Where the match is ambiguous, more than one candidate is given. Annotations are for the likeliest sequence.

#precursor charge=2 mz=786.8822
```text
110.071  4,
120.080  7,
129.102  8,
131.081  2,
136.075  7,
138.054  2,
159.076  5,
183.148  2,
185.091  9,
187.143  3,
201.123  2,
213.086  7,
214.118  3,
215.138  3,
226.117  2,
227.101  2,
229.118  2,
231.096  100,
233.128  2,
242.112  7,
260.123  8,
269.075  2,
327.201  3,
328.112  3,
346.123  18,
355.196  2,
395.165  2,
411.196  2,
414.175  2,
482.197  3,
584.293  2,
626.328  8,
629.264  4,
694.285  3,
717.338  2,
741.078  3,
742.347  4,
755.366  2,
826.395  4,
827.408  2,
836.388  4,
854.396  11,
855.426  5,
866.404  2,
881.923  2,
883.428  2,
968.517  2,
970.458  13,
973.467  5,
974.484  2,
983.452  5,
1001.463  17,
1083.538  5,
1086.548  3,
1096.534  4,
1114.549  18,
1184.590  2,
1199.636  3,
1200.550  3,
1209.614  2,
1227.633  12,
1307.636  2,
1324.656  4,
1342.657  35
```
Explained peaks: 231.096: y2 +PD; 346.123: y3 +D; 1200.550: y10; 159.076: b2 +TG; 260.123: b3 +T; 717.338: b7; 854.396: b8 +H; 1001.463: b9 +F; 1114.549: b10 +L; 1227.633: b11 +L; 1342.657: b12 +D; 213.086: y2-H2O; 328.112: y3-H2O; 242.112: b3-H2O; 355.196: b4-H2O; 836.388: b8-H2O; 983.452: b9-H2O; 1096.534: b10-H2O; 1209.614: b11-H2O; 1324.656: b12-H2O; 131.081: a2; 973.467: a9; 1086.548: a10; 1199.636: a11; 187.143: internal-TL-CO; 201.123: internal-LS; 215.138: internal-TL; 229.118: internal-LD; 395.165: internal-QEH; 414.175: internal-EHF; 482.197: internal-SQEH; 110.071: immonium H; 120.080: immonium F
Proposed peptide: TGTLSQEHFLLDPD (confidence 99%)
Modifications: none | Theoretical neutral mass: 1571.7468 Da | Mass error: +2.0 ppm | Backbone bonds with an ion: 9 of 13 | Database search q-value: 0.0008 | Organism: Homo sapiens | Observed mass: 1571.750 Da

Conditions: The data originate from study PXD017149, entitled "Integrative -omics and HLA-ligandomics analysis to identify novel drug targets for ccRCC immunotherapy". Sampled organism(s): Homo sapiens. Experimental condition: material: tumor tissue; clinical group: clear cell renal cell carcinoma; extract: HLA class II peptides (Tü39 and L243 immunoprecipitation). Keep in mind that nobody digested this sample with a protease before measuring it. Run on LTQ Orbitrap, fragmented with HCD.